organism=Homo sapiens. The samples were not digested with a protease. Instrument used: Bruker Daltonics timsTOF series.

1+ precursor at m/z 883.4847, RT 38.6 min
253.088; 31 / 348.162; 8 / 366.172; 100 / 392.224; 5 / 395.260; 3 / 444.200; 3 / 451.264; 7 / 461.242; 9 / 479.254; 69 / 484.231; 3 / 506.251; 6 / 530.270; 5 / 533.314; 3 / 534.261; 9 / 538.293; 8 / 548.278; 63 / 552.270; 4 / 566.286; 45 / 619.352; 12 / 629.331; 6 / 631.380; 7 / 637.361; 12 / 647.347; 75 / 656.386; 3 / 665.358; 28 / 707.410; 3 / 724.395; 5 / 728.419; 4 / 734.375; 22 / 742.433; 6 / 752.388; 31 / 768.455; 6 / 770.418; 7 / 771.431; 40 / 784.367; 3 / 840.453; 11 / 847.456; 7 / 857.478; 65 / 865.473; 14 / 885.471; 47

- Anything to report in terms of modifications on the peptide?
  No, nothing to report.

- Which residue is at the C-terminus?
  Leucine or isoleucine (L/I).

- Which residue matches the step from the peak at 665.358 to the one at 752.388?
  The step is 87.030; serine (S) has residue mass 87.032 and matches it.

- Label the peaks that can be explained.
  631.38 = y6, 768.46 = y7 +H, 253.09 = b2 +DH, 366.17 = b3 +L, 479.25 = b4 +L, 566.29 = b5 +S, 665.36 = b6 +V, 752.39 = b7 +S, 461.24 = b4-H2O, 548.28 = b5-H2O, 647.35 = b6-H2O, 734.38 = b7-H2O, 451.26 = a4, 538.29 = a5, 637.36 = a6, 724.40 = a7, 865.47 = p-H2O

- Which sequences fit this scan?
  DHLLSVSL
Confidence in the match: 0.99

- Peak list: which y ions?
  y6 and y7.

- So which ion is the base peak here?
  It is b3 at m/z 366.172: the first 3 residues (DHL), charge 1+.

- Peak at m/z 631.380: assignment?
  You are looking at y6 at m/z 631.380, which corresponds to the last 6 residues (LLSVSL), charge 1+.

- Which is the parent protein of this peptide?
  WD repeat-containing protein 1 (WDR1, O75083), residues 290 to 297.